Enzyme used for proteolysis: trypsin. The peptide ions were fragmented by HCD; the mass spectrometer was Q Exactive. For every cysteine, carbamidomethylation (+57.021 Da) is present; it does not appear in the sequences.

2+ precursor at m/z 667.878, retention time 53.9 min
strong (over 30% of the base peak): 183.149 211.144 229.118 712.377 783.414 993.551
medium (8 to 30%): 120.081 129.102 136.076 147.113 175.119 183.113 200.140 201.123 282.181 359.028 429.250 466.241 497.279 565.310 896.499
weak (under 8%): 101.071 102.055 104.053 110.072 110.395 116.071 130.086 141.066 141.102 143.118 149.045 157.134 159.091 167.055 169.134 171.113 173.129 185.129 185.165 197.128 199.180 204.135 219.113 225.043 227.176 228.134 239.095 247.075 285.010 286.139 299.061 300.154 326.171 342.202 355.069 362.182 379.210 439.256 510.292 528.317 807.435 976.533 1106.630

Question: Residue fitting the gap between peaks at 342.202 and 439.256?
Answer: Gap of 97.054 observed, consistent with residue mass 97.053 for proline (P).

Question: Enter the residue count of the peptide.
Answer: A total of 12 residues.

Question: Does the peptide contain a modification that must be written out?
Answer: No.

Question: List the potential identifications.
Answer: LDIPIAFVSGFR [99%]

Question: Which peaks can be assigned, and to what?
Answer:
ion	m/z
y1	175.119
y3	379.210
y4	466.241
y5	565.310
y6	712.377
y7	783.414
y8	896.499
y9	993.551
y9++	497.279
y10	1106.630
b2	229.118
b3	342.202
b4	439.256
y3-NH3	362.182
y9-NH3	976.533
a2	201.123
int. IA-CO	157.134
int. IP-CO	183.149
int. IA	185.129
int. IP	211.144
int. AF	219.113
int. PIA	282.181
int. DIP	326.171
int. PIAF	429.250
int. PIAFV	528.317
imm F	120.081

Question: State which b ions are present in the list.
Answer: b2, b3 and b4.

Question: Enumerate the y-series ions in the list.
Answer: y1, y3, y4, y5, y6, y7, y8, y9 and y10.

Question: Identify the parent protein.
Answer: CobQ/CobB/MinD/ParA nucleotide binding domain-containing protein (Cthe_0869, A3DDS4, Acetivibrio thermocellus), residues 185 to 196.